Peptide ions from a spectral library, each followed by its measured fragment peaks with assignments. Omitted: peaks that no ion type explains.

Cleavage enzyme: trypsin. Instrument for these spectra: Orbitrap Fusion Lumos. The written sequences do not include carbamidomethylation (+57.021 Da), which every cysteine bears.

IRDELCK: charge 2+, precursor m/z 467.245
933.481  100 <precursor>,
514.261  58 <b(4)>,
627.345  55 <b(5)>,
129.102  26 <y(1)-H2O>,
133.043  23 <immonium C(cam)>,
147.113  21 <y(1)>,
307.143  21 <y(2)>,
787.375  20 <b(6)>,
759.381  20 <a(6)>,
130.086  17 <y(1)-NH3>,
599.351  15 <a(5)>,
486.266  8 <a(4)>,
385.220  8 <b(3)>,
253.166  7 <b(2)-NH3>,
664.294  6 <y(5)>,
289.132  5 <y(2)-H2O>,
290.116  5 <y(2)-NH3>,
270.192  3 <b(2)>,
497.235  3 <b(4)-NH3>,
803.367  3 <y(6)-NH3>,
420.230  2 <y(3)>,
257.634  2 <b(4)++>,
549.272  2 <y(4)>,
410.701  2 <y(6)++>,
368.191  2 <b(3)-NH3>,
820.397  1 <y(6)>,
610.324  1 <b(5)-NH3>,
609.340  1 <b(5)-H2O>,
402.188  1 <y(6)-NH3++>
Assignment confidence: 0.99

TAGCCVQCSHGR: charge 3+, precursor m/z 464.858
145.097  100 <a(2)>,
744.321  75 <y(6)>,
616.259  47 <y(5)>,
1003.421  46 <y(8)>,
1220.470  36 <y(10)>,
173.091  32 <b(2)>,
456.225  30 <y(4)>,
843.390  29 <y(7)>,
133.043  20 <immonium C(cam)>,
101.070  18 <immonium Q>,
232.140  15 <y(2)>,
369.199  13 <y(3)>,
175.119  11 <y(1)>,
378.087  10 <int GCC>,
727.296  10 <y(6)-NH3>,
372.663  7 <y(6)++>,
364.148  7 <y(6)-NH3++>,
646.252  6 <y(11)++>
Assignment confidence: 0.99

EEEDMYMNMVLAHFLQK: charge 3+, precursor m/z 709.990
856.503  100 <y(7)>,
485.151  88 <b(4)-H2O>,
241.082  75 <b(2)-H2O>,
743.420  69 <y(6)>,
231.097  52 <a(2)>,
136.076  51 <immonium Y>,
245.076  50 <int ED>,
535.324  43 <y(4)>,
955.572  41 <y(8)>,
102.055  38 <a(1)>,
672.380  36 <y(5)>,
246.090  35 <int MN>,
267.115  33 <int MY-CO>,
1086.614  32 <y(9)>,
259.092  26 <b(2)>,
104.053  24 <immonium M>,
409.153  23 <int YMN>,
1331.701  23 <y(11)>,
1200.635  22 <y(10)>,
295.111  22 <int MY>,
469.257  19 <int LAHF>,
370.125  18 <b(3)-H2O>,
388.254  18 <y(3)>,
666.344  17 <y(11)++>,
129.102  15 <y(1)-H2O>,
258.145  15 <y(2)-NH3>,
147.113  14 <y(1)>,
600.834  13 <y(10)++>,
356.172  11 <int AHF>,
376.118  11 <int EDM>,
130.086  11 <y(1)-NH3>,
813.406  11 <y(13)++>,
227.066  11 <int ED-H2O>,
219.079  10 <int DM-CO>,
247.072  10 <int DM>,
110.071  10 <immonium H>,
345.160  10 <int NMV>,
285.134  9 <int HF>,
526.276  9 <int HFLQ>,
322.186  7 <int LAH>,
101.071  7 <immonium Q>,
540.192  7 <int MYMN>,
543.804  6 <y(9)++>,
218.096  6 <int MN-CO>,
120.080  5 <immonium F>
Assignment confidence: 0.99

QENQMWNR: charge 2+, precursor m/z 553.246
848.379  100 <y(6)>,
475.240  98 <y(3)>,
606.281  79 <y(4)>,
289.161  50 <y(2)>,
175.119  38 <y(1)>,
734.341  30 <y(5)>,
355.122  28 <b(3)-NH3>,
977.415  27 <y(7)>,
717.312  25 <y(5)-NH3>,
483.182  24 <b(4)-NH3>,
372.152  23 <b(3)>,
241.081  21 <b(2)-NH3>,
240.098  20 <b(2)-H2O>,
230.112  17 <a(2)>,
243.107  15 <int NQ>,
272.135  13 <y(2)-NH3>,
458.213  12 <y(3)-NH3>,
101.070  12 <a(1)>,
258.108  12 <b(2)>,
831.355  10 <y(6)-NH3>,
482.198  8 <b(4)-H2O>,
354.140  8 <b(3)-H2O>,
159.092  7 <immonium W>,
589.252  6 <y(4)-NH3>,
614.227  6 <b(5)-NH3>,
613.236  5 <b(5)-H2O>,
112.087  4 <immonium R-NH3>,
158.093  3 <y(1)-NH3>,
102.054  3 <immonium E>
Assignment confidence: 0.99